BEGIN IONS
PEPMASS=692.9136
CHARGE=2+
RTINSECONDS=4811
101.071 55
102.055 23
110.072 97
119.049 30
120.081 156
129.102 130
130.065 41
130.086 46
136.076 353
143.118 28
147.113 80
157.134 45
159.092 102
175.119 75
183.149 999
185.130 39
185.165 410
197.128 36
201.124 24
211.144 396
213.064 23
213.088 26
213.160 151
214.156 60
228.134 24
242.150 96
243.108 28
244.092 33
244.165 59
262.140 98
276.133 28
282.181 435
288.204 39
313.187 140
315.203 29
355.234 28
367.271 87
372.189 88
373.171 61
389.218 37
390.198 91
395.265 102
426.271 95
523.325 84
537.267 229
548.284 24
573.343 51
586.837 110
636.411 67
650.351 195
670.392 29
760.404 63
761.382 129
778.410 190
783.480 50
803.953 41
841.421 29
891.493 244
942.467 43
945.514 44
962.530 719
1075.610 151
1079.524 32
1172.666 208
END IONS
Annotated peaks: immonium Q (101.07); immonium F (120.08); y1-H2O (129.10); y1-NH3 (130.09); y1 (147.11); int IA-CO (157.13); int PI-CO (183.15); int IA (185.13); a2 (185.17); int VP (197.13); int PI (211.14); b2 (213.16); int IQ-CO (214.16); int IQ (242.15); int QD (244.09); y2 (262.14); int FQ (276.13); int PIA (282.18); int AIQ (313.19); int IQL (355.23); y3-H2O (372.19); y3-NH3 (373.17); int QLF (389.22); y3 (390.20); int PIAI (395.27); int IAIQ (426.27); int PIAIQ (523.33); y4 (537.27); y10++ (586.84); int PIAIQL (636.41); y5 (650.35); y6-H2O (760.40); y6-NH3 (761.38); y6 (778.41); y7 (891.49); y8 (962.53); y9 (1075.61); y10 (1172.67)
Putative peptide: IVPIAIQLFQDK - confident, 99%
PTMs: none | Molecular formula: C66H109N15O17 | Precursor error: +0.0 ppm | Matched intensity: 82% | Cleavages seen: 10 of 11 | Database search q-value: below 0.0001 | Neutral mass: 1383.813 Da | Stretches of unproven order: I1-V2

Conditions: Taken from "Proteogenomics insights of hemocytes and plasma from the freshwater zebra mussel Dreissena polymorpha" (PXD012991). Species: Dreissena polymorpha. Cleaved with trypsin. Mass spectrometer used: Q Exactive.